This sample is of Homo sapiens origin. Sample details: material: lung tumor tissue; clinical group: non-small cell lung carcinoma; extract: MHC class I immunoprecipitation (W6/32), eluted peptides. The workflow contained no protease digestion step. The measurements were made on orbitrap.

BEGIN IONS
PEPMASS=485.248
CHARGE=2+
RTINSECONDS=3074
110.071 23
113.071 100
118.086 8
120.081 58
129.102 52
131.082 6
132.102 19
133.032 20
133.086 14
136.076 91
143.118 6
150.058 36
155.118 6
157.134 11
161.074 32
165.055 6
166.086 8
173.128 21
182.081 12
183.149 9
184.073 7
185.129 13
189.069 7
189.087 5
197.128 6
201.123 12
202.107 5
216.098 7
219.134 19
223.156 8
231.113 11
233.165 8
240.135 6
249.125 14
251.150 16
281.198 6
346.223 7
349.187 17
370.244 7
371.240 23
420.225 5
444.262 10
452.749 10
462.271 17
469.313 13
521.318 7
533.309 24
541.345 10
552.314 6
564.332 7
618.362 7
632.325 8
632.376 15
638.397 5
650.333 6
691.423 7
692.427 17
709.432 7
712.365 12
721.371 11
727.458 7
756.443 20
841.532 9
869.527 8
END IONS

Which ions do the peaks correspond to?
150.058 y1
249.125 y2
618.362 y6
189.069 b2
650.333 b6
721.371 b7
632.325 b6-H2O
161.074 a2
349.187 internal-YGK
370.244 internal-GKIA
462.271 internal-YGKI
136.076 imm(Y)

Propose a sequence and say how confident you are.
GMYGKIAVM [very strong]